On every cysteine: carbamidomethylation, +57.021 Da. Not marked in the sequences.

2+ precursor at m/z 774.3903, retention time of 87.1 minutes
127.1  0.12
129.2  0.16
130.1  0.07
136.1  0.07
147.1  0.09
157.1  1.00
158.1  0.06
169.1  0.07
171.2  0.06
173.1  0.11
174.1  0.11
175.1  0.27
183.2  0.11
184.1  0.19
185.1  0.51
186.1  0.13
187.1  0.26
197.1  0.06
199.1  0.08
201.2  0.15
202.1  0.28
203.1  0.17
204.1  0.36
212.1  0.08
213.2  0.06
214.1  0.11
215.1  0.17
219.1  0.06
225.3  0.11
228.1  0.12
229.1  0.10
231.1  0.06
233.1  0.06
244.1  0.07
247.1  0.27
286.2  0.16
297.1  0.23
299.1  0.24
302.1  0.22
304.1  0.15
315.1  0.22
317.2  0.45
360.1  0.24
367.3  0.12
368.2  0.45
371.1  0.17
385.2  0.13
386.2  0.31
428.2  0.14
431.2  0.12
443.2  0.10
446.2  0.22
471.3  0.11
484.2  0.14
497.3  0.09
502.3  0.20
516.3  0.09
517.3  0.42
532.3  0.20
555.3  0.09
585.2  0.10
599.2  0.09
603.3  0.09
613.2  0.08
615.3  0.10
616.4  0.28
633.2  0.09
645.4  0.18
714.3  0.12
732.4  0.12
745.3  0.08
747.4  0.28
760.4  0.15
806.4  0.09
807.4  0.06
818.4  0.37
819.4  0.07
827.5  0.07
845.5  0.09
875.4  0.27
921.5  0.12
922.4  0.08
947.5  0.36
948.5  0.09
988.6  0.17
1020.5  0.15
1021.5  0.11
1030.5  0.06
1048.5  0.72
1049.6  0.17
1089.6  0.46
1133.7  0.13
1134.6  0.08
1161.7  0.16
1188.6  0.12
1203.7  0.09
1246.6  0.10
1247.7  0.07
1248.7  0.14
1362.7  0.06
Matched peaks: 175.1: y1 | 317.2: y3 | 532.3: y6 | 645.4: y7 | 760.4: y8 | 875.4: y9 | 988.6: y10 | 1089.6: y11 | 1188.6: y12 | 247.1: b2 | 360.1: b3 | 157.1: y1-H2O | 228.1: y2-H2O | 299.1: y3-H2O | 428.2: y5-NH3 | 219.1: a2 | 431.2: a4
Candidate sequences:
1. MDLVTLDDISGAAAR (firm, 99%)
Mods: none
Backbone bonds with an ion: 10 of 14
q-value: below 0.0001
From protein: threonine ammonia-lyase (MSMEG_3532, A0QY48)
Residues: 1-15
Organism: Mycolicibacterium smegmatis
Neutral mass: 1546.766 Da

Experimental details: Organism(s): Mycolicibacterium smegmatis. The sample: material: whole cells; medium: Middlebrook 7H9; time: mid-exponential phase (OD600 0.8); genotype: wild type. Proteolytic enzyme: trypsin. Instrument = Orbitrap Fusion. Low-resolution MS/MS; allow 0.5 m/z on fragment masses.